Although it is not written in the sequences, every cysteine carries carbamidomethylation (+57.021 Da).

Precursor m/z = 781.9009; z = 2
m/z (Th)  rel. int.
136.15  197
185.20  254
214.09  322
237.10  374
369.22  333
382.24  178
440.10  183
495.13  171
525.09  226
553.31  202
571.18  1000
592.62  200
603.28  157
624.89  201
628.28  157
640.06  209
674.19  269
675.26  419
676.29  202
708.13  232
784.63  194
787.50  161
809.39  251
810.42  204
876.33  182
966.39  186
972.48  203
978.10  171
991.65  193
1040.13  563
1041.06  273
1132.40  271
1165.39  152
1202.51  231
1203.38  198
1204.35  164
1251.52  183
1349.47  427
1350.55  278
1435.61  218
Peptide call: VNFDDYTVNLGGLK[Label:13C(6)15N(2)]
Confidence: very high
Calculated mass: 1561.7868 Da; Measured neutral mass: 1561.787 Da; Stretches of unproven order: V1-N2, T7-N9, G11-K14
Assignments: 382.24 y4; 495.13 y5; 809.39 y8; 972.48 y9; 1202.51 y11; 1349.47 y12; 675.26 y12^2+; 214.09 b2; 136.15 imm Y; 1203.38 y11 isotope; 1350.55 y12 isotope

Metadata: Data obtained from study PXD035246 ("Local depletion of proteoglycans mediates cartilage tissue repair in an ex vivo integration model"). Sample organism: Sus scrofa domesticus. Sample conditions: material: articular cartilage explant; medium: SILAC DMEM with 10% dialyzed FBS, heavy arginine and lysine. Digested with trypsin. The fragmentation method was HCD, and the measurements were made on Orbitrap Fusion Lumos. Fragment tolerance: 0.5 m/z.